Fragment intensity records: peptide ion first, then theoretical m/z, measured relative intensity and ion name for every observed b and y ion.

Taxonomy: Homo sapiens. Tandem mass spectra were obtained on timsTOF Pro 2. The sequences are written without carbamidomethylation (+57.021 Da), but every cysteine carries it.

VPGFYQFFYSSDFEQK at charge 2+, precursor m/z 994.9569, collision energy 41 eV
401.218	100	b4
551.282	26	y4
564.282	35	b5
666.309	48	y5
692.340	53	b6
986.477	21	b8
1150.505	25	y9
1297.573	18	y10

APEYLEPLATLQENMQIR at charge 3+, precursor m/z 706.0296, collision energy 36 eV
416.262	83	y3
461.203	22	b4
547.302	55	y4
574.287	85	b5
661.345	32	y5
703.330	52	b6
707.380	93	y12++
790.388	49	y6
913.467	45	b8
918.446	100	y7
974.496	25	y16++
984.504	39	b9
1132.578	21	y9

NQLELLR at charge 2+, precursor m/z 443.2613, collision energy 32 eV
356.193	68	b3
401.287	100	y3
530.330	67	y4
643.414	80	y5
771.472	70	y6

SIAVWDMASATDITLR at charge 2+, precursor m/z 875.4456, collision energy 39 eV
272.160	100	b3
288.203	47	y2
371.229	30	b4
389.251	48	y3
502.335	39	y4
557.308	20	b5
672.335	24	b6
718.409	62	y6
789.446	59	y7
803.376	32	b7
876.479	31	y8
947.516	47	y9
1078.556	47	y10
1133.530	52	b11
1193.583	26	y11
1379.662	44	y12
1549.768	59	y14

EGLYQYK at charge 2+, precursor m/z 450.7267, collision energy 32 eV
310.176	66	y2
438.235	100	y3
601.298	75	y4
754.341	12	b6
771.404	83	y6